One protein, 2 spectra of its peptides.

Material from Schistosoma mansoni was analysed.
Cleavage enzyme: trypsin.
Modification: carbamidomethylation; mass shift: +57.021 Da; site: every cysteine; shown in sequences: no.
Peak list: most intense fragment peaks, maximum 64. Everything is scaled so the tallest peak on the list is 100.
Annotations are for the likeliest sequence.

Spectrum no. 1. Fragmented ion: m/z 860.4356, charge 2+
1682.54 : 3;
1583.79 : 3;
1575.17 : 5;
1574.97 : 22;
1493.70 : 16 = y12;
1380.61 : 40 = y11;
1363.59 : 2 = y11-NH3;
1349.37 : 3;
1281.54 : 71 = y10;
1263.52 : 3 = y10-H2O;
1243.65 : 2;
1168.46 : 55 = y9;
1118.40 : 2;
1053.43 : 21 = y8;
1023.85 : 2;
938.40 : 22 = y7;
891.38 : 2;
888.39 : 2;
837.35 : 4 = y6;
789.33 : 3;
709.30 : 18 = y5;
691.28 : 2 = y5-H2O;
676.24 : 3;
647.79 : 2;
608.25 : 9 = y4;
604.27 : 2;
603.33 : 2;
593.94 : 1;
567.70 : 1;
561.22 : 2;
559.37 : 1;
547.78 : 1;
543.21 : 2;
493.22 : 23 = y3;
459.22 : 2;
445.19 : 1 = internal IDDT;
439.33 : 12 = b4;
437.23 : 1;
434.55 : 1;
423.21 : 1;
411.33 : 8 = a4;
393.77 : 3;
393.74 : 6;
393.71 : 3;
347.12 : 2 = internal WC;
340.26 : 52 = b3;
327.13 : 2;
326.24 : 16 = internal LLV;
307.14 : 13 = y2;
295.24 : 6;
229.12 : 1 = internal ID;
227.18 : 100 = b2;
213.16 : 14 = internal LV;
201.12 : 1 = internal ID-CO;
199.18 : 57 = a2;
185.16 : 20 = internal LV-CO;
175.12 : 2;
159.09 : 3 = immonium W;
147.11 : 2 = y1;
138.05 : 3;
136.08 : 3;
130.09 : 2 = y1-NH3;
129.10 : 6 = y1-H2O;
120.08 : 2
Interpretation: ILLVIDDTQTDWCK
ID confidence: 99%

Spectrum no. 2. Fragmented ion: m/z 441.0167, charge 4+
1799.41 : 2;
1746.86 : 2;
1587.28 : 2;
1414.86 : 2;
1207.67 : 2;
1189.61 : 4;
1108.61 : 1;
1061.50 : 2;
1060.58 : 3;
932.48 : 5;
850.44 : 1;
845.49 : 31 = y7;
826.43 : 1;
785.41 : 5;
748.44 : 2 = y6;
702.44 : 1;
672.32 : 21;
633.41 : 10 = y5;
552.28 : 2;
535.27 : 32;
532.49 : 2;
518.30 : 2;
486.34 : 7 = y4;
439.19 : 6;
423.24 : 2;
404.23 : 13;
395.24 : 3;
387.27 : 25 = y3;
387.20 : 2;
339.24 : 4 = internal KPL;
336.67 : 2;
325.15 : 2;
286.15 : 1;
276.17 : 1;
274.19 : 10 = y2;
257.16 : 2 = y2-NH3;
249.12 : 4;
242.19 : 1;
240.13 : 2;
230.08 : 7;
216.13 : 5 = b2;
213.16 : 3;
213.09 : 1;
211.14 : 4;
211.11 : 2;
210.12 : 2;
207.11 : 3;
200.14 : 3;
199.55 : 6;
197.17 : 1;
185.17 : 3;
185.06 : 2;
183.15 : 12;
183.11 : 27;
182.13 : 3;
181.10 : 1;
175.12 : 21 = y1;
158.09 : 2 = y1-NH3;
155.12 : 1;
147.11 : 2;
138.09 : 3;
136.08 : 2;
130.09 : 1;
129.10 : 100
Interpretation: SKPLKSFKPDFVLVR
ID confidence: 99%
Likely also present: QVDNIKEFLHMTQR/4 at m/z 440.48, with y3 404.23, y4 535.27, y5 672.32, y6 785.41, y7 932.48, y9 1189.61

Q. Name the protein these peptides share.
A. Putative synapsin (A0A3Q0KL50).

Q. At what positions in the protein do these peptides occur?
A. ILLVIDDTQTDWCK (176-189), SKPLKSFKPDFVLVR (233-247).

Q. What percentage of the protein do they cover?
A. covered=29; length=783 residues; coverage=4%